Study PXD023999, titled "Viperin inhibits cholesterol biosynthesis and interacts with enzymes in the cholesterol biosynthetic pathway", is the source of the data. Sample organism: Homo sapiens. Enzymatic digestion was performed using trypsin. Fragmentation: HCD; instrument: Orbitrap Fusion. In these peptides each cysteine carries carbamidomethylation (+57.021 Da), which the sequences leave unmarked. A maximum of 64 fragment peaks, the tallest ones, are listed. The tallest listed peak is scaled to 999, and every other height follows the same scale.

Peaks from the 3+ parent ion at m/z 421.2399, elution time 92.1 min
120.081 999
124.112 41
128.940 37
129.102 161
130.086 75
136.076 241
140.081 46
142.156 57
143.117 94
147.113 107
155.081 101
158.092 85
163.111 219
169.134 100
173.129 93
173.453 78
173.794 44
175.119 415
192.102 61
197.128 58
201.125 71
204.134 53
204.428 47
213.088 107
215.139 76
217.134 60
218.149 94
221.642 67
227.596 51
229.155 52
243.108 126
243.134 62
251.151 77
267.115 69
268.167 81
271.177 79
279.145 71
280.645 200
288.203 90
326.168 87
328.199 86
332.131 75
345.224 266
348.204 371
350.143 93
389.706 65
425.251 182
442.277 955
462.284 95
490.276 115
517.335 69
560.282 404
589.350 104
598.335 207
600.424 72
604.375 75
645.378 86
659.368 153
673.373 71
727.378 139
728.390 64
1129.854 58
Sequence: PLHPDIFPGLR
P(correct): 0.99
Mods: none | Calculated mass: 1260.6979 Da | Intensity explained: 58% | Cleavages seen: 7 of 10 | Source protein: Sphingosine-1-phosphate lyase 1 (SGPL1, O95470) | Protein positions: 172-182 | Protein's organism: Homo sapiens | Measured neutral mass: 1260.698 Da | Specificity: one end was not made by the enzyme | Residues the ladder does not order: P1-H3, P4-D5
Identified fragments: y(1) at 175.119; y(2) at 288.203; y(3) at 345.224; y(4) at 442.277; y(4)^2+ at 221.642; y(5) at 589.350; b(3) at 348.204; b(5) at 560.282; b(5)^2+ at 280.645; b(6) at 673.373; y(1)-NH3 at 158.092; y(2)-NH3 at 271.177; y(3)-NH3 at 328.199; y(4)-NH3 at 425.251; internal PG at 155.081; internal PD at 213.088; internal LH at 251.151; internal PGL at 268.167; internal PDI at 326.168; internal HPD at 350.143; Imm-F at 120.081